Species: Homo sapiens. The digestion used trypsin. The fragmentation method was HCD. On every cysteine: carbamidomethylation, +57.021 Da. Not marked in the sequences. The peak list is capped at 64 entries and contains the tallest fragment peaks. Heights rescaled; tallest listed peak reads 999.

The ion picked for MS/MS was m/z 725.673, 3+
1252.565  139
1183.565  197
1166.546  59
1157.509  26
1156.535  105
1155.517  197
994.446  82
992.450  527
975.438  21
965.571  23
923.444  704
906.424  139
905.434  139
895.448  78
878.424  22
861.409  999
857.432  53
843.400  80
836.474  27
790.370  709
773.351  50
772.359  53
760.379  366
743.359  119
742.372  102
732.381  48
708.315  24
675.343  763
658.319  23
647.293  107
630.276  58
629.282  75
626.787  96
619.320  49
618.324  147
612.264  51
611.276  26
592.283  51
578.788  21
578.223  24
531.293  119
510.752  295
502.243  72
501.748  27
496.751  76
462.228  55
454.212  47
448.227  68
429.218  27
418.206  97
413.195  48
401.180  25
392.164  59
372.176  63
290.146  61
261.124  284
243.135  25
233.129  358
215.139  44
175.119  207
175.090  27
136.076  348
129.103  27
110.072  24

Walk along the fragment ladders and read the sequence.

The precursor, m/z 725.673 with charge state 3+, has neutral mass 2173.997 Da.

The y ladder begins at 19.018 (water plus a proton) and is read from the C-terminus:
y1 175.119: +156.101 = R
y2 290.146: +115.027 = D
y3 418.206: +128.060 = Q
y4 531.293: +113.087 = L/I
y5 618.324: +87.031 = S
y6 675.343: +57.019 = G
y7 790.370: +115.027 = possibly D
y8 861.409: +71.039 = A
y9 992.450: +131.041 = M
y10 1155.517: +163.067 = Y
y11 1252.565: +97.048 = P
The last y ion falls 922.44 short of MH+, which corresponds to a stretch that the mass alone does not identify

b ions in order from the N-terminus, measured from a proton (1.007):
b ion 413.195: +412.188 = a stretch that the mass alone does not identify
b ion 647.293: +234.098 = a gap (could be A + Y, or F + S, or H + P, in either order)
b ion 760.379: +113.086 = L/I
b ion 923.444: +163.065 = Y
b ion 1183.565: +260.121 = a gap (could be L/I + M(+15.99), or P + Y, in either order)

These steps get as far as <gap 412.188><gap 234.098>LYPYMA<gap 115.027>GSLQDR, leaving the gaps open. Leu and Ile weigh the same, so both are written L.

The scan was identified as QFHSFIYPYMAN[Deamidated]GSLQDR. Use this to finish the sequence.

QFH weighs 412.186, for the gap of 412.188.
SF weighs 234.100, for the gap of 234.098.
N[Deamidated] weighs 115.027, for the gap of 115.027.
Its calculated mass is 2173.989 Da, and the precursor gives 2173.997.

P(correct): 99%
What each peak is:
mz,ion
861.409,y8
675.343,y6
790.370,y7
923.444,b7
992.450,y9
760.379,b6
233.129,int. YP-CO
136.076,imm(Y)
510.752,b8++
261.124,int. YP
175.119,y1
1155.517,y10
1183.565,b9
618.324,y5
906.424,b7-NH3
905.434,b7-H2O
1252.565,y11
531.293,y4
743.359,b6-NH3
647.293,b5
742.372,b6-H2O
418.206,y3
626.787,y11++
843.400,y8-H2O
895.448,a7
629.282,b5-H2O
502.243,b8-NH3++
290.146,y2
392.164,int. PYM
462.228,b7++
772.359,y7-H2O
592.283,b9++
773.351,y7-NH3
732.381,a6
413.195,b3
501.748,b8-H2O++
401.180,y3-NH3
110.072,imm(H)
708.315,y12++
658.319,y6-NH3